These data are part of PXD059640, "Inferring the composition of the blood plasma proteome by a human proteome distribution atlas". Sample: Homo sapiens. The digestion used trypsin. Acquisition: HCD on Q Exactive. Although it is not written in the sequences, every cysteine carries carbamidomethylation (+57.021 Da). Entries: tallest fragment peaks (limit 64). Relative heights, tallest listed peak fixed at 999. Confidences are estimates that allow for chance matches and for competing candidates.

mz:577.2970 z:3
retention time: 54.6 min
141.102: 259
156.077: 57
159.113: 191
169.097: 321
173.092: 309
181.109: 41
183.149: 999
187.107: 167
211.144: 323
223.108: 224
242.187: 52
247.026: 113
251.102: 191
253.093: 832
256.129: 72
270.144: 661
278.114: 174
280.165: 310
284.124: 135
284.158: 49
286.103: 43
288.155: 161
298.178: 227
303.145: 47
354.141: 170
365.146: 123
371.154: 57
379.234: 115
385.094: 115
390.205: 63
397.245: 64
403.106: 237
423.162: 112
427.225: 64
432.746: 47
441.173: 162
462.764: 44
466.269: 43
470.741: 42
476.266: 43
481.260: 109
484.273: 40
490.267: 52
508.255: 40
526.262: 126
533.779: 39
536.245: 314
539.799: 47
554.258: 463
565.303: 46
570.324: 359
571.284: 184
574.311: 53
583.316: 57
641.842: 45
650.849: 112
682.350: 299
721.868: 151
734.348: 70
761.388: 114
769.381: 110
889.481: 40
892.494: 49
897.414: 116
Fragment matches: 288.16 -> y3, 253.09 -> b2, 354.14 -> b3, 441.17 -> b4, 554.26 -> b5, 682.35 -> b6, 390.21 -> b7 2+, 892.49 -> b8, 490.27 -> b9 2+, 539.80 -> b10 2+, 583.32 -> b11 2+, 721.87 -> b13 2+, 173.09 -> y2-H2O, 270.14 -> y3-H2O, 423.16 -> b4-H2O, 536.25 -> b5-H2O, 761.39 -> b7-H2O, 481.26 -> b9-H2O 2+, 574.31 -> b11-H2O 2+, 526.26 -> a5, 141.10 -> int(PA-CO), 159.11 -> int(SV-CO), 169.10 -> int(PA), 183.15 -> int(PI-CO), 187.11 -> int(SV), 211.14 -> int(PI), 223.11 -> int(SY-CO), 242.19 -> int(LK), 251.10 -> int(SY), 278.11 -> int(YN), 280.17 -> int(PIS-H2O), 298.18 -> int(PIS), 365.15 -> int(SYN), 397.25 -> int(PISV), 484.27 -> int(PISVS)
Leading candidate: HDTSLKPISVSYNPAT
Match probability: 0.99
PTMs: none
Molecular formula: C76H120N20O26
Calculated mass: 1728.8683 Da
Source protein: Carbonic anhydrase 1 (CA1, P00915)
Protein positions: 41-56